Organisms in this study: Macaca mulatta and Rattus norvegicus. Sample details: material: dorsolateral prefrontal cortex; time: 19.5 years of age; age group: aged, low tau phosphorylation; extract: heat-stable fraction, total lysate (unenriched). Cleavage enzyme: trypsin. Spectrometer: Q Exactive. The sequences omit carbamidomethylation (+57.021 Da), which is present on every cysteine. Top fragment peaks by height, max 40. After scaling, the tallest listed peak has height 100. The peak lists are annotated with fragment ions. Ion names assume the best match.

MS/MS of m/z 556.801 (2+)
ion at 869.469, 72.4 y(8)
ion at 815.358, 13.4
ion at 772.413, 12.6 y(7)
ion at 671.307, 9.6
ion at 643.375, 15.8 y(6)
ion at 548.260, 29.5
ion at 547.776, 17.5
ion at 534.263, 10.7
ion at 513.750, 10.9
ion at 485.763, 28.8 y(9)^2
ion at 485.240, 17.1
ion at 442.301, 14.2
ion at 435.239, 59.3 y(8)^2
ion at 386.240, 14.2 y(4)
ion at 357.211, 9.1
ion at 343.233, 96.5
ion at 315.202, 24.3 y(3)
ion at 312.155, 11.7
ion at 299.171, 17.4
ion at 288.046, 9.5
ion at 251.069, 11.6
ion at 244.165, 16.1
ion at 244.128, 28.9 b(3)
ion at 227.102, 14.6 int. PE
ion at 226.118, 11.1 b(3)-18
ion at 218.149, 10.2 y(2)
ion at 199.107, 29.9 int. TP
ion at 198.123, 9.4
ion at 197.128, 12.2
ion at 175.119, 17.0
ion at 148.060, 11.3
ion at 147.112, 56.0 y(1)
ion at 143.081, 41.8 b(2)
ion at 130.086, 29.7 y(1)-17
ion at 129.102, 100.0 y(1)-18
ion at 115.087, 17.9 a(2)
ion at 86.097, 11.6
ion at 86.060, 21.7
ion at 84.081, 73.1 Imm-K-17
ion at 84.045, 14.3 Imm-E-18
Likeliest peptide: AATPEKEAPAK
Chance of being right: 0.99
Modifications: none
Calculated mass: 1111.5873 Da
Bonds covered: 8 of 10
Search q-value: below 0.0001
Measured neutral mass: 1111.587 Da